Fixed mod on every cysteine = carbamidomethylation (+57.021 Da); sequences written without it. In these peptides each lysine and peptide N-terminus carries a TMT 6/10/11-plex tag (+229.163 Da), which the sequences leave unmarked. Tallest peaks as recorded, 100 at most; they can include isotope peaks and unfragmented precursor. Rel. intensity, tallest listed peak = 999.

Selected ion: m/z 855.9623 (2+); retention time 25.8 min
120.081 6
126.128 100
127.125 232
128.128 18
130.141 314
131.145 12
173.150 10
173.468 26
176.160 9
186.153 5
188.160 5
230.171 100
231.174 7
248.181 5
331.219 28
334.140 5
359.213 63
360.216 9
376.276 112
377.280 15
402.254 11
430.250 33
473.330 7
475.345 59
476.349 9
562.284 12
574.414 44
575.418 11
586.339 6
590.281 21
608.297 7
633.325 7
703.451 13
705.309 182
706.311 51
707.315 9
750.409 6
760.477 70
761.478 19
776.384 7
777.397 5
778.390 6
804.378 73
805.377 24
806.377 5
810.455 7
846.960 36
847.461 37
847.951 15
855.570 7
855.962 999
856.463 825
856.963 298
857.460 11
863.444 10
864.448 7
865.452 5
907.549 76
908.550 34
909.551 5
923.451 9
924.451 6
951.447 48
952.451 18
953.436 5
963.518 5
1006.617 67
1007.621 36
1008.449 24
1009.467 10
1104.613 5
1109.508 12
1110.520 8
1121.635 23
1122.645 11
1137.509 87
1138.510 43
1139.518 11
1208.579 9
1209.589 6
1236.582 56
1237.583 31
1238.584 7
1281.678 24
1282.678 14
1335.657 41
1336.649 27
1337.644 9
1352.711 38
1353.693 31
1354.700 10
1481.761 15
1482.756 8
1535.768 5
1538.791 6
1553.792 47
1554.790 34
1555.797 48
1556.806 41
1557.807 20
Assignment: EACDVFGEVVK
How sure: 99%
Matched intensity: 91%; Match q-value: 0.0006; Order not shown by the fragments: none
Interpreted peaks: 376.276 y(1), 475.345 y(2), 574.414 y(3), 703.451 y(4), 760.477 y(5), 907.549 y(6), 1006.617 y(7), 1121.635 y(8), 1281.678 y(9), 1352.711 y(10), 359.213 b(1), 430.250 b(2), 590.281 b(3), 705.309 b(4), 804.378 b(5), 951.447 b(6), 1137.509 b(8), 1236.582 b(9), 1335.657 b(10), 1104.613 y(8)-NH3, 331.219 a(1), 402.254 a(2), 562.284 a(3), 776.384 a(5), 923.451 a(6), 1208.579 a(9), 846.960 prec-H2O++, 855.962 prec++, 334.140 internal-FGE, 120.081 F immonium, 230.171 whole tag, 126.128 reporter, 127.125 reporter, 128.128 reporter, 130.141 reporter, 131.145 reporter, 231.174 whole tag M+1, 360.216 b(1) M+1, 377.280 y(1) M+1, 476.349 y(2) M+1, 575.418 y(3) M+1, 706.311 b(4) M+1, 707.315 b(4) M+2, 761.478 y(5) M+1, 805.377 b(5) M+1, 806.377 b(5) M+2, 847.461 prec-H2O++ M+1, 856.463 prec++ M+1, 856.963 prec++ M+2, 857.460 prec++ M+3, 908.550 y(6) M+1, 909.551 y(6) M+2, 924.451 a(6) M+1, 952.451 b(6) M+1, 1007.621 y(7) M+1, 1122.645 y(8) M+1, 1138.510 b(8) M+1, 1139.518 b(8) M+2, 1209.589 a(9) M+1, 1237.583 b(9) M+1, 1238.584 b(9) M+2, 1282.678 y(9) M+1, 1336.649 b(10) M+1, 1337.644 b(10) M+2

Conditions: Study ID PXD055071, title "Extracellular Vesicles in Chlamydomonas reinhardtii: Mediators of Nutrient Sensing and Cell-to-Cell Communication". The sample material stems from Chlamydomonas reinhardtii. Sample details: material: extracellular vesicles from culture medium. Enzyme: trypsin. Measured on Orbitrap Fusion (HCD).